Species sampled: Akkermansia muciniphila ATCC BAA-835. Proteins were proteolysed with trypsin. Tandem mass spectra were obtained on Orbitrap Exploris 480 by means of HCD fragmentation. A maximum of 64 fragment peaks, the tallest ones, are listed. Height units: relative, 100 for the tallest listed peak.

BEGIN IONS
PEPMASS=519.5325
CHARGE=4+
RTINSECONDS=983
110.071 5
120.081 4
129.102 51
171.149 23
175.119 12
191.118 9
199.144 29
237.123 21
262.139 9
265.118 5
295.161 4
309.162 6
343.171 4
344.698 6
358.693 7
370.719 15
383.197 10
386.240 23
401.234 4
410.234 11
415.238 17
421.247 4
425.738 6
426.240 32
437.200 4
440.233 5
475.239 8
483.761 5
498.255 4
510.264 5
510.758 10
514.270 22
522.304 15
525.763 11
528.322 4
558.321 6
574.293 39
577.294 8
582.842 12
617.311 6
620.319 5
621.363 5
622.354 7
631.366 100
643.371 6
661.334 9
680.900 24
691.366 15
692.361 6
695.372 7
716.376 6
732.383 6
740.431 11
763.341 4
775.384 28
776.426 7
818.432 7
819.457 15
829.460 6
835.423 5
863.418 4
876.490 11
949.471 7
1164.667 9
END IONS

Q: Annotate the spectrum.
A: 175.119 [y1]; 440.233 [y4]; 577.294 [y5]; 818.432 [y8]; 949.471 [y9]; 475.239 [y9^2+]; 525.763 [y10^2+]; 574.293 [y11^2+]; 383.197 [y11^3+]; 617.311 [b5]; 309.162 [b5^2+]; 716.376 [b6]; 358.693 [b6^2+]; 829.460 [b7]; 415.238 [b7^2+]; 110.071 [imm. H]

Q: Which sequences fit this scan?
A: KHDHVVLVPTMGALHAGHR
Confidence: 99%
Close rivals: none

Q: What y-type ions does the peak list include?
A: y1, y4, y5, y8, y9, y10 and y11.